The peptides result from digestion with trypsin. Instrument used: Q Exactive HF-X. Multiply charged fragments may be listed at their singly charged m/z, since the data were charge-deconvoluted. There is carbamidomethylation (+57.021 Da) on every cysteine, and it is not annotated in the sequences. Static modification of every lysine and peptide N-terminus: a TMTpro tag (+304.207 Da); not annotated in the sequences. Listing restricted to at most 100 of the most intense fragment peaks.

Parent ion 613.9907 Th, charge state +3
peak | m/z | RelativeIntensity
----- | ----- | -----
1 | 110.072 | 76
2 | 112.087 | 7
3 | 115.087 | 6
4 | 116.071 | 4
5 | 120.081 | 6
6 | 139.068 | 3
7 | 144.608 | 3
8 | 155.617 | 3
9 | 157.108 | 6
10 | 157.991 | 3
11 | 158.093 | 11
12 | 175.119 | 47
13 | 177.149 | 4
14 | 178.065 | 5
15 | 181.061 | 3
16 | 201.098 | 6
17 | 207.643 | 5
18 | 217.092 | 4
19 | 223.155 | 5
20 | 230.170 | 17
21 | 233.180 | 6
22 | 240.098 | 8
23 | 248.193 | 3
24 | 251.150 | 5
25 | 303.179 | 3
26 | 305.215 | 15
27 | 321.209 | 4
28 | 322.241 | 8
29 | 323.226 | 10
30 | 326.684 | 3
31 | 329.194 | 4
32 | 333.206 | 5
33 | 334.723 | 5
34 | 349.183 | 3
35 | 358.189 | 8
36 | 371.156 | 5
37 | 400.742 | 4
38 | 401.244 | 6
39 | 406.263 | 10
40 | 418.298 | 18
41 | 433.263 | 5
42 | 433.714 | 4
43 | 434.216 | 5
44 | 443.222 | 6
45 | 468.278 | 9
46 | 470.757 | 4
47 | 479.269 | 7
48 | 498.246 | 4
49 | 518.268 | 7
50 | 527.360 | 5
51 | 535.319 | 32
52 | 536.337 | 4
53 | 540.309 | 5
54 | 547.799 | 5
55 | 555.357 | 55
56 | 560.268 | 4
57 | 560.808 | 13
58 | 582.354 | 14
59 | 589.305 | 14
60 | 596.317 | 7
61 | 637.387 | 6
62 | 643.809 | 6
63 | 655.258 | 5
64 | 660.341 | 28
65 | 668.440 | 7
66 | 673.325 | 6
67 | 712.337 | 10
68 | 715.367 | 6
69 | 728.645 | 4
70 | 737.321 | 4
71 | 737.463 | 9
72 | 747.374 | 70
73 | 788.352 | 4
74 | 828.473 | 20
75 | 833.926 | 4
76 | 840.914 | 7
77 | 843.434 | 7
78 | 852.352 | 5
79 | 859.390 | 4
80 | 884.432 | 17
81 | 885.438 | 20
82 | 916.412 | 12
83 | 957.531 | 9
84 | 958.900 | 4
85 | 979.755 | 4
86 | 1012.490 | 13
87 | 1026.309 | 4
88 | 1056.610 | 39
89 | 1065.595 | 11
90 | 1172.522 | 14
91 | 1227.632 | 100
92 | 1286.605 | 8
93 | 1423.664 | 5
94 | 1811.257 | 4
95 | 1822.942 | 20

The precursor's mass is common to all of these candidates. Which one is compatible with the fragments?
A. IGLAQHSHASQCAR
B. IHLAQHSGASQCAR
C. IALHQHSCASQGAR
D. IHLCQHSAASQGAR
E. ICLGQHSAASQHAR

Option D. A count of matched b and y ions gives 3 for A, 6 for B, 5 for C, 14 for D and 2 for E.

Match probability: 0.99
Interpreted peaks: {"110.07": "H immonium", "112.09": "R-NH3 immonium", "157.11": "y1-H2O", "158.09": "y1-NH3", "175.12": "y1", "303.18": "y3", "305.22": "whole tag", "334.72": "b3²⁺", "418.30": "b1", "433.71": "y9-H2O²⁺", "518.27": "y5", "527.36": "a2", "555.36": "b2", "589.31": "y6", "660.34": "y7", "668.44": "b3", "747.37": "y8", "828.47": "b4", "884.43": "y9", "1012.49": "y10", "1172.52": "y11"}